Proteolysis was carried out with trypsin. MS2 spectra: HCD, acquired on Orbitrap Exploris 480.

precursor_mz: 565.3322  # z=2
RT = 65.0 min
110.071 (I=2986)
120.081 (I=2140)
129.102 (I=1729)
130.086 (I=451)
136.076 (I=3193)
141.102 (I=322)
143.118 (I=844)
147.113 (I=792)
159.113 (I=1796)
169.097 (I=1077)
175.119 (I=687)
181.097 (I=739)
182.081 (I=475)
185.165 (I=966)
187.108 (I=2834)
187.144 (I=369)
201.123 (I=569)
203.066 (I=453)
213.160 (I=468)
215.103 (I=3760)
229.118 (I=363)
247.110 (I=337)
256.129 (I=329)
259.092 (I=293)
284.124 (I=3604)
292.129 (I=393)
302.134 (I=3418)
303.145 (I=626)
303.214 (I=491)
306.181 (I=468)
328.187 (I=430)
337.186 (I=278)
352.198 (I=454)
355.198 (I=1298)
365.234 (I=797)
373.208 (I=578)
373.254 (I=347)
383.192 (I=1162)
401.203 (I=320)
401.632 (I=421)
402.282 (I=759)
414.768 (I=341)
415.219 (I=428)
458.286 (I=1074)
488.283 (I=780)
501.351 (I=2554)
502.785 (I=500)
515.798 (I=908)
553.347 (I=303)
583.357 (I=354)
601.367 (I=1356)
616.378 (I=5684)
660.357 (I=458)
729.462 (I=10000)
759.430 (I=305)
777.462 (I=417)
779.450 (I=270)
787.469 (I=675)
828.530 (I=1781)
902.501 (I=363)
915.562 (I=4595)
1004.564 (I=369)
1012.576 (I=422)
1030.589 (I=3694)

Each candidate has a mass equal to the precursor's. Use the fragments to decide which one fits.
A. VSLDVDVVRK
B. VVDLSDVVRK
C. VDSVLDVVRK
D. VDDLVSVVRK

Candidate C, VDSVLDVVRK.

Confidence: near certain
Assigned peaks:
| m/z | ion |
|---|---|
| 147.113 | y1 |
| 303.214 | y2 |
| 402.282 | y3 |
| 501.351 | y4 |
| 616.378 | y5 |
| 729.462 | y6 |
| 365.234 | y6++ |
| 828.530 | y7 |
| 414.768 | y7++ |
| 915.562 | y8 |
| 458.286 | y8++ |
| 1030.589 | y9 |
| 515.798 | y9++ |
| 215.103 | b2 |
| 302.134 | b3 |
| 401.203 | b4 |
| 129.102 | y1-H2O |
| 130.086 | y1-NH3 |
| 1012.576 | y9-H2O |
| 284.124 | b3-H2O |
| 383.192 | b4-H2O |
| 187.108 | a2 |
| 373.208 | a4 |
| 185.165 | VL-CO internal |
| 201.123 | LD-CO internal |
| 203.066 | DS internal |
| 213.160 | VL internal |
| 229.118 | LD internal |
| 328.187 | VLD internal |
| 415.219 | DSVL internal |